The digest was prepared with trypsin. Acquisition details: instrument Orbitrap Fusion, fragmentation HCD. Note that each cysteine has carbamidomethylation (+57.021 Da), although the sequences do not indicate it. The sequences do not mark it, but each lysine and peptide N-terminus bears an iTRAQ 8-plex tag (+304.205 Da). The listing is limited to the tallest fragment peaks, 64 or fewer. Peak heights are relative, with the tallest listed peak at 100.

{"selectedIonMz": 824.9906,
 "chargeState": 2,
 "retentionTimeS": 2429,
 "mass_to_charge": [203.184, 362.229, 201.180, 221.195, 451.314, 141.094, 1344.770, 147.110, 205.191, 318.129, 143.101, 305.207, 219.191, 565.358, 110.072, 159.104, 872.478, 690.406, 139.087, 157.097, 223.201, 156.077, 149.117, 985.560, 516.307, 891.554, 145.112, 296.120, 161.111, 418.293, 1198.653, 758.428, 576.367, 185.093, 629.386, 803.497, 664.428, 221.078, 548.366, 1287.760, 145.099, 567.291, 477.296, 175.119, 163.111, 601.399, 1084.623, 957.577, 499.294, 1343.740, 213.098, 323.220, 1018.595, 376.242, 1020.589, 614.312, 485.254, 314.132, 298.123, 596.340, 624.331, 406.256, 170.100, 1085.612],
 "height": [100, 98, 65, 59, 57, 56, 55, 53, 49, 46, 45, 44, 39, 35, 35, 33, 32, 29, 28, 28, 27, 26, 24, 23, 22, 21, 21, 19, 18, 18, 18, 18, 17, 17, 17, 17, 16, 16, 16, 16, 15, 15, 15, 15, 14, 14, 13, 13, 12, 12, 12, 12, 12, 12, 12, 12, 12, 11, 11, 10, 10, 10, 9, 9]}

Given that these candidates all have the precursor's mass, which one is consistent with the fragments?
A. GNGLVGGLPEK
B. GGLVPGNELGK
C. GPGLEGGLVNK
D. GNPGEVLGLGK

Candidate C.

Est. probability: 0.99
Peak assignments: b1 (362.229) | y1 (451.314) | b3 (516.307) | y2 (565.358) | b4 (629.386) | y3 (664.428) | b5 (758.428) | b7 (872.478) | y6 (891.554) | b8 (985.560) | y7 (1020.589) | b9 (1084.623) | b10 (1198.653) | y10 (1287.760)